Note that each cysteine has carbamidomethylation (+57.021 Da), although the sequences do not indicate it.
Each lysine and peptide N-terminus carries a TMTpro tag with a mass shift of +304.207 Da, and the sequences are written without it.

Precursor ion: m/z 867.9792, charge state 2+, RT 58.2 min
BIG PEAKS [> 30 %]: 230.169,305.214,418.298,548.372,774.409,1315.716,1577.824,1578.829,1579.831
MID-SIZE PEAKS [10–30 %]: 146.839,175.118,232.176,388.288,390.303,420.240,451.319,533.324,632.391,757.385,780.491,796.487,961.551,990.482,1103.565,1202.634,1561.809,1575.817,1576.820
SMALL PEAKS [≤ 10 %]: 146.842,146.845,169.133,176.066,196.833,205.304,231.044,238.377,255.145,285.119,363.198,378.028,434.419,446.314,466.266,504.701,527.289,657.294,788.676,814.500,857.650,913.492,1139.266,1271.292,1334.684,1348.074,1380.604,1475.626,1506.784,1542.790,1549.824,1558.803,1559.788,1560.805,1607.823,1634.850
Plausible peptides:
  DLVLSEPSSQSLR 99%
PTMs: only the fixed ones
Formula: C68[13C]7H128N18[15N]2O26
Calculated monoisotopic mass: 1733.9484 Da
Precursor error: -2.6 ppm
Bonds covered: 6 of 12
Protein's organism: Homo sapiens
Precursor neutral mass: 1733.944 Da
Matched peaks:
y_1: 175.118
y_7: 774.409
y_9: 990.482
y_10: 1103.565
y_11: 1202.634
y_12: 1315.716
b_1: 420.240
b_2: 533.324
b_3: 632.391
b_6: 961.551
y_7-NH3: 757.385
b_5-H2O: 814.500
cleaved tag: 305.214

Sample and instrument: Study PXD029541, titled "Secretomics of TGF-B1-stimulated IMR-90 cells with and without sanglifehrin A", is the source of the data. The biological source of the sample is Homo sapiens. The study asks whether the natural product sanglifehrin A, which targets the collagen chaperone cyclophilin B, reduces collagen secretion by activated myofibroblasts. The secreted proteins of TGF-beta1-stimulated IMR-90 lung fibroblasts, with and without sanglifehrin A, were profiled by TMT-labelled quantitative proteomics. Each run holds a fraction of one multiplexed pool. Digestion was done with trypsin.